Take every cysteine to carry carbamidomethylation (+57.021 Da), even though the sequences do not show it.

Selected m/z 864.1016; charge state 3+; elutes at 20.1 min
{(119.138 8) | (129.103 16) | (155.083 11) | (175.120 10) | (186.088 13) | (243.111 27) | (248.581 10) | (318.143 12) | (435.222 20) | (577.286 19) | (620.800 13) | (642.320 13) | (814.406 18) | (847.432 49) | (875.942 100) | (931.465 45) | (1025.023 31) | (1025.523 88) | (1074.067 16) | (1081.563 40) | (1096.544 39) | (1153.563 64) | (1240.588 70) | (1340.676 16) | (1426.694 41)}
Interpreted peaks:
y5 435.222
y8 +HLE 814.406
y11 +PQG 1096.544
y12 +G 1153.563
y12++ 577.286
y13 +S 1240.588
y13++ 620.800
y15 +SV 1426.694
y18++ +PGL 847.432
y19++ +G 875.942
y22++ +GLQ 1025.023
y23++ +I 1081.563
y1-H2O 129.103
y20-NH3++ 931.465
internal-GP 155.083
internal-GQ 186.088
internal-GGQ 243.111
Matches:
1) GEGGQIGLQGPGLSVSGPQGHLESGSGK: fairly confident, 90%
Mods: none | Molecular formula: C108H176N34O40 | Theoretical neutral mass: 2589.2783 Da | Precursor error: +1.8 ppm | Share of listed intensity explained: 78% | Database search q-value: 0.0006 | Measured neutral mass: 2589.283 Da | Residues the ladder does not order: G1-Q5, G7-Q9, P11-L13, S14-V15, P18-G20, H21-E23, S24-K28

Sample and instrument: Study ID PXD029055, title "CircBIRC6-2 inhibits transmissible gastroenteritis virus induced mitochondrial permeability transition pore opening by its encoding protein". The sample analysed here came from Sus scrofa domesticus. Sample conditions: strain: IPEC-J2; material: cells; genotype: overexpression of Flag-BIRC6-236aa; treatment: TGEV infection; dose: 1 MOI; time: 12 h after infection; extract: anti-Flag immunoprecipitate. Cleaved with trypsin. Setup: Orbitrap Fusion Lumos, HCD.